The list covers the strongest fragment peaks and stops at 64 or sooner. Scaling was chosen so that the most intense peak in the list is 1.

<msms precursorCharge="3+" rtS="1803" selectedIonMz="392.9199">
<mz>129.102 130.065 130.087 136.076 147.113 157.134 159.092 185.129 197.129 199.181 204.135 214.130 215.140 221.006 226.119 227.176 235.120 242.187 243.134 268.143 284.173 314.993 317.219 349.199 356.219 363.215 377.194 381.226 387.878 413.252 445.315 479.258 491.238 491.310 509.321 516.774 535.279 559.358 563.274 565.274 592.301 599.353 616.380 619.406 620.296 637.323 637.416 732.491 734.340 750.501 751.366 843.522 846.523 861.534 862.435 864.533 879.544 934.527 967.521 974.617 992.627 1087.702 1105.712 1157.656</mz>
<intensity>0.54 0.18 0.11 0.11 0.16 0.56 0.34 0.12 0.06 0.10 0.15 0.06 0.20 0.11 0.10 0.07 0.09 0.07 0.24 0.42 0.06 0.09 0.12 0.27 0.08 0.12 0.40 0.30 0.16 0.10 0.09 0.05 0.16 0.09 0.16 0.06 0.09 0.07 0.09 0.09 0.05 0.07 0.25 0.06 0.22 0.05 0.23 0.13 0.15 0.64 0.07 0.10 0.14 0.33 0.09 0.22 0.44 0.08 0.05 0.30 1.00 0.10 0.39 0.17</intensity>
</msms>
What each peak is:
y1 147.113
y2 284.173
y3 381.226
y4 509.321
y5 637.416
y6 750.501
y7 879.544
y8 992.627
y9 1105.712
b2 185.129
y1-H2O 129.102
y1-NH3 130.087
y3-H2O 363.215
y4-H2O 491.310
y7-H2O 861.534
y8-H2O 974.617
y9-H2O 1087.702
a2 157.134
LL-CO internal 199.181
LE-CO internal 215.140
LL internal 227.176
PH internal 235.120
LK internal 242.187
LE internal 243.134
LLE internal 356.219
Interpretation: ALLELKKPHK (99%)
Modifications: none | Backbone bonds with an ion: 9 of 9 | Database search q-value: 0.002 | Protein: Serine protease 23 (PRSS23, O95084) | Neutral mass: 1175.738 Da
Probably mixed in: RGYWGNKIGK (3+, m/z 393.55): y2 204.135, b2 214.130, y3 317.219, b3 377.194, y4 445.315, y5 559.358, b4 563.274, y6 616.380, b5 620.296, b6 734.340, b7 862.435

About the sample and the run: Source species: Homo sapiens. Experimental condition: strain: ECN90 beta-cell line; material: pancreatic beta cells; treatment: interferon-alpha; fraction: odd HPLC fractions pool. Enzyme: none (no digestion step). Instrument = Q Exactive HF.